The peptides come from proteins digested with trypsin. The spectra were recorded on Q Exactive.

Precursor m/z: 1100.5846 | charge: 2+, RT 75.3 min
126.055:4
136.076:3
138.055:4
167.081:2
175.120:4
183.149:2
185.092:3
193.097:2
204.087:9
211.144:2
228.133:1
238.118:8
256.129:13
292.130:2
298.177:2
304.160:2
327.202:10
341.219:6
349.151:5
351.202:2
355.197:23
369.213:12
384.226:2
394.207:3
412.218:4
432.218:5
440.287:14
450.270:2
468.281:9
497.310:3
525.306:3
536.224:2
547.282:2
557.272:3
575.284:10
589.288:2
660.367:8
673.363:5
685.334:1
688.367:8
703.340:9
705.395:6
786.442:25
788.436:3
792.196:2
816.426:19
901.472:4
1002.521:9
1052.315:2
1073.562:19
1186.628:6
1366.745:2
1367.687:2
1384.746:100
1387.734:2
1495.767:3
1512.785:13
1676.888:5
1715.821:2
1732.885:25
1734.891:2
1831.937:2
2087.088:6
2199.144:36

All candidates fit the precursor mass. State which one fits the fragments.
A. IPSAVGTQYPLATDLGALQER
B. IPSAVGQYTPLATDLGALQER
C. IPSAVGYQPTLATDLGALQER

C, IPSAVGYQPTLATDLGALQER. b and y ions that find a matching peak: 17 for A, 19 for B and 21 for C.

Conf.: 99%
Assigned peaks: y13 (1384.75), y16 (1732.89), y7 (786.44), PSAV internal (355.20), b8 (816.43), y10 (1073.56), a5 (440.29), PSA internal (256.13), y14 (1512.79), b4 (369.21), PSAVGY internal (575.28), b5 (468.28), y9 (1002.52), PSA-H2O internal (238.12), a7 (660.37), b7 (688.37), a4 (341.22), y11 (1186.63), y20 (2087.09), GYQ internal (349.15), y6 (673.36), y3 (432.22), y1 (175.12), PSAVG internal (412.22), y8 (901.47), Y immonium (136.08), y14-NH3 (1495.77), PS internal (185.09), b6 (525.31), a6 (497.31), PS-H2O internal (167.08), y17 (1831.94), y13-H2O (1366.75), a2 (183.15), y2 (304.16), b2 (211.14), b3 (298.18), YQ internal (292.13), b4-H2O (351.20), b5-H2O (450.27), AVG internal (228.13)